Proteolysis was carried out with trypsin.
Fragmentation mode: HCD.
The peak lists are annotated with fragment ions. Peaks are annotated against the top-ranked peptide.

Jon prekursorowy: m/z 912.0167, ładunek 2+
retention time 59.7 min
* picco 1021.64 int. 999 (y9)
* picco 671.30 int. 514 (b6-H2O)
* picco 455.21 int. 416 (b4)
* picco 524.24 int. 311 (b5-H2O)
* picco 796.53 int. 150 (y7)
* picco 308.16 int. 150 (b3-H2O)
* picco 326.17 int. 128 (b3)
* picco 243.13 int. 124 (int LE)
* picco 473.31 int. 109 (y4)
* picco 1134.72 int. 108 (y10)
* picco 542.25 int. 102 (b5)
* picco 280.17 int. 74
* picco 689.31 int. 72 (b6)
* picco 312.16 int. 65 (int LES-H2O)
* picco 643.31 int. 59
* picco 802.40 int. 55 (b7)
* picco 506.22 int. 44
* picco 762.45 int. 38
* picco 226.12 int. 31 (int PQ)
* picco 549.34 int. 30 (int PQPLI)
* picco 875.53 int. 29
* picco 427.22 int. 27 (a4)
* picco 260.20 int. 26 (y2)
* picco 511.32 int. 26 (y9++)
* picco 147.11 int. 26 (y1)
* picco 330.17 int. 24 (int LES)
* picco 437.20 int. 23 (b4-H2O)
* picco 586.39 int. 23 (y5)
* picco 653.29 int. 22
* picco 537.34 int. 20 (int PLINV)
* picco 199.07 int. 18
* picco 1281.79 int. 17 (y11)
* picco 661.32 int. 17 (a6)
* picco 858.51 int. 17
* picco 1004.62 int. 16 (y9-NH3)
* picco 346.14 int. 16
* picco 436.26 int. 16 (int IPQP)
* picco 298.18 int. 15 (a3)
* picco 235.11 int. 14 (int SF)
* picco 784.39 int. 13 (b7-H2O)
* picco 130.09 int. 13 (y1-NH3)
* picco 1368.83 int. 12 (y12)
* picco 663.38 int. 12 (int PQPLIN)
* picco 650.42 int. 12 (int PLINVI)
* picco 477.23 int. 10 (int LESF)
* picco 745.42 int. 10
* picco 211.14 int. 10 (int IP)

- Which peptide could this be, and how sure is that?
  (pyro)-QTLESFIPQPLINVIK, probability 0.99

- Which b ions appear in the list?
  b3, b4, b5, b6 and b7.

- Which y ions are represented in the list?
  y1, y2, y4, y5, y7, y9, y10, y11 and y12.

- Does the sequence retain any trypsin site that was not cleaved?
  Missed cleavages: none.